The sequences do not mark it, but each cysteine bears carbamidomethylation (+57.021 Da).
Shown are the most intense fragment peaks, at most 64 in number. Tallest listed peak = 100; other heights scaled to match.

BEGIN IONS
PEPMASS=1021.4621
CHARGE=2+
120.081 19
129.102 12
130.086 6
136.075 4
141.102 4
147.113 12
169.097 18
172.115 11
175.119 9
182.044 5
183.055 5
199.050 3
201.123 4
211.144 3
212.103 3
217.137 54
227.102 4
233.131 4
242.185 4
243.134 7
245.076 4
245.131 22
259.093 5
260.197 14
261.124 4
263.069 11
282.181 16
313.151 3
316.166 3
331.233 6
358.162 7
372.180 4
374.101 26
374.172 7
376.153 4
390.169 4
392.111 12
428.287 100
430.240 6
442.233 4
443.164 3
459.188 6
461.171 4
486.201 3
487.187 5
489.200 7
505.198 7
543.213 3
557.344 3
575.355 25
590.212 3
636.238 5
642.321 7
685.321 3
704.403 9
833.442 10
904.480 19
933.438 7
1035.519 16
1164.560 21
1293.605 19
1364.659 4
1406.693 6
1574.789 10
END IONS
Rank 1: MLEDM(ox)LEEMAEEFPALK [0.65] or M(ox)LEDMLEEMAEEFPALK [0.30]
Measured neutral mass: 2040.910 Da
Assigned peaks for the first candidate: {"Imm-F": 120.081, "y1-H2O": 129.102, "y1-NH3": 130.086, "internal PA-CO": 141.102, "y1": 147.113, "internal PA": 169.097, "a2": 217.137, "y2-H2O": 242.185, "internal LE": 243.134, "internal ED": 245.076, "b2": 245.131, "internal EE": 259.093, "y2": 260.197, "internal DM(ox)": 263.069, "internal PAL": 282.181, "internal FPA": 316.166, "y3": 331.233, "internal LED": 358.162, "internal LEE": 372.180, "internal EDM(ox)-H2O": 374.101, "b3": 374.172, "internal DM(ox)L": 376.153, "internal M(ox)LE": 390.169, "internal EDM(ox)": 392.111, "y4": 428.287, "internal EEMA": 461.171, "b4": 489.200, "internal LEDM(ox)": 505.198, "y5": 575.355, "b5": 636.238, "b6-CH4SO": 685.321, "y6": 704.403, "y7": 833.442, "y8": 904.480, "y9": 1035.519, "y10": 1164.560, "y11": 1293.605, "y12": 1406.693}

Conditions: Organisms in this study: Spodoptera frugiperda and Trichoplusia ni. Experimental condition: strain: Sf21; material: cells; extract: tryptic peptides, high pH reversed-phase prefractionated; method: MaxQuant Andromeda peak list, HCD FTMS. The peptides come from proteins digested with trypsin. Processing: isotope clusters collapsed and converted to charge 1; other peaks left as measured.